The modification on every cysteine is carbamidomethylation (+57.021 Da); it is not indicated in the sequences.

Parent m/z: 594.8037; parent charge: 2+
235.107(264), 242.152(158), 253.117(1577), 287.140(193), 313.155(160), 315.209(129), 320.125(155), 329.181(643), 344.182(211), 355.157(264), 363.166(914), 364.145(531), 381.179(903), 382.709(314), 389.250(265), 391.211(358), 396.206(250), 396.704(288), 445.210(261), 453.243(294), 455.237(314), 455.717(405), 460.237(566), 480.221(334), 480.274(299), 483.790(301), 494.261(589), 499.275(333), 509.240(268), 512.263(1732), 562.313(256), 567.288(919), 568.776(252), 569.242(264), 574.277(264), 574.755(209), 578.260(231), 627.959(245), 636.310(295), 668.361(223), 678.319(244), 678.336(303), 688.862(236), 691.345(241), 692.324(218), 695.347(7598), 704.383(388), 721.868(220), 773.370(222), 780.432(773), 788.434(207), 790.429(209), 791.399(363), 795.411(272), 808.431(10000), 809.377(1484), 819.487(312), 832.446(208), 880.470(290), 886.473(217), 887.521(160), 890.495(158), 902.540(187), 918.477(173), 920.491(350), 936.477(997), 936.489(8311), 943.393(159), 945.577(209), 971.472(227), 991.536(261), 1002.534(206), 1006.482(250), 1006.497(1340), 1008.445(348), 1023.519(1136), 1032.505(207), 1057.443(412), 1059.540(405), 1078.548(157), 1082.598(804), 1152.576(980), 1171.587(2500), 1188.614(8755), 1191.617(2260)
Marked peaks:
253.117 y2 +SF
381.179 y3 +Q
494.261 y4 +L
567.288 b4
695.347 b5 +Q
808.431 b6 +L
936.489 b7 +Q
1023.519 b8 +S
512.263 b8^2
235.107 y2-H2O
363.166 y3-H2O
691.345 y6-H2O
692.324 y6-NH3
453.243 y7-H2O^2
678.319 b5-NH3
791.399 b6-NH3
396.206 b6-NH3^2
918.477 b7-H2O
460.237 b7-NH3^2
1006.497 b8-NH3
780.432 a6
329.181 int(SQL)
Hits: {"HQK(hib)SQLQSF": "90%"}
PTMs: hydroxyisobutyrylation on K3
Formula: C52H81N15O17
Calculated monoisotopic mass: 1187.5935 Da
Mass error: -0.5 ppm
Bond coverage: 5 of 8
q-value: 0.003

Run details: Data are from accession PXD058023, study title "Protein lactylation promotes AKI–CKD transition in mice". Taxon: Mus musculus. The sample: material: kidney. Protein digestion was performed with trypsin. What were the spectra measured on? timsTOF Pro. The software merged each recognised isotope cluster into one peak at charge 1.